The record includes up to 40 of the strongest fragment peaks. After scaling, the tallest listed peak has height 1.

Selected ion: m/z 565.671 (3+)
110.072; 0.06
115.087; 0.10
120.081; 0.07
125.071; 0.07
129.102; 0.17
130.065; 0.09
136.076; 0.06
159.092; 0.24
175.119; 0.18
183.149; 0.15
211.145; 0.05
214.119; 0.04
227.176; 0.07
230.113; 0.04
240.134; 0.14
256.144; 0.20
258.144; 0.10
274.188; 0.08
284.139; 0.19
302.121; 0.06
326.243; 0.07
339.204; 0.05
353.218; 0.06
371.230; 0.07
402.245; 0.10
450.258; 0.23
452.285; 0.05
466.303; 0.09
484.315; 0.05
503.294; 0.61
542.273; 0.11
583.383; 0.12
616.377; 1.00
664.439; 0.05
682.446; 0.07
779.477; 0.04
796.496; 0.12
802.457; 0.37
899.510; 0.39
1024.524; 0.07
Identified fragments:
159.092 → immonium W
175.119 → y1
214.119 → internal VN
227.176 → internal LL
230.113 → internal TQ
240.134 → b2-H2O
256.144 → internal PW-CO
258.144 → b2
274.188 → y2
284.139 → internal PW
326.243 → internal LLV
353.218 → b3-H2O
371.230 → b3
402.245 → y3
450.258 → y7++
466.303 → b4-H2O
484.315 → b4
503.294 → y4
583.383 → b5
616.377 → y5
664.439 → b6-H2O
682.446 → b6
796.496 → b7
802.457 → y6
899.510 → y7
Proposed peptide: EKLLVVNPWLTQVR 99%
Chemical formula: C79H131N21O20; Matched intensity: 80%; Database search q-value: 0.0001; Observed mass: 1693.991 Da

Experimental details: organism=Mus musculus. Experimental condition: genotype: wild type; material: kidney; extract: integral membrane fraction (carbonate-extracted); time: adult. The digesting enzyme was trypsin.